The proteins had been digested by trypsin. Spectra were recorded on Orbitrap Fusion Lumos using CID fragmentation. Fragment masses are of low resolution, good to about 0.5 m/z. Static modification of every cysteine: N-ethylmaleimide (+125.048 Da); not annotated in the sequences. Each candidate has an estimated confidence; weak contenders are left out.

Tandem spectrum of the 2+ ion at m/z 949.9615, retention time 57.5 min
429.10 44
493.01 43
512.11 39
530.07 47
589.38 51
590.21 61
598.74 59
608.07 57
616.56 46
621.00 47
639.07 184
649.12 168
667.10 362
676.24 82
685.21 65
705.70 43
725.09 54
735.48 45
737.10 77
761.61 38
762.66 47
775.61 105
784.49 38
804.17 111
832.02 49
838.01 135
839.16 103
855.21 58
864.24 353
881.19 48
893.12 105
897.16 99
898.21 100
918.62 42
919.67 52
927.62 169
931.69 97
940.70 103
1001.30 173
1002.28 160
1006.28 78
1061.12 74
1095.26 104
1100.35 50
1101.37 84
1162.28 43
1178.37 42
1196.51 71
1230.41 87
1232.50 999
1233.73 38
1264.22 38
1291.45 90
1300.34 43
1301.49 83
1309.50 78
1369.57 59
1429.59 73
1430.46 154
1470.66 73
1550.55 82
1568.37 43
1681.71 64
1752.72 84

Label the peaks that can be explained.
590.21 [y6]; 804.17 [y8]; 1006.28 [y10]; 1232.50 [y12]; 1369.57 [y13]; 1470.66 [y14]; 429.10 [b3]; 530.07 [b4]; 667.10 [b5]; 893.12 [b7]; 1095.26 [b9]; 1309.50 [b11]; 705.70 [b12²⁺]; 1681.71 [b15]; 1752.72 [b16]; 676.24 [y13-H2O²⁺]; 512.11 [b4-H2O]; 649.12 [b5-H2O]; 1178.37 [b10-H2O]; 1291.45 [b11-H2O]; 1550.55 [b14-H2O]; 639.07 [a5]; 940.70 [precursor-H2O²⁺]

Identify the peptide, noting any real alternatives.
CTVTHPESDTLTGTIAK (confidence 99%)

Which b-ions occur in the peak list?
b3, b4, b5, b7, b9, b11, b12, b15 and b16.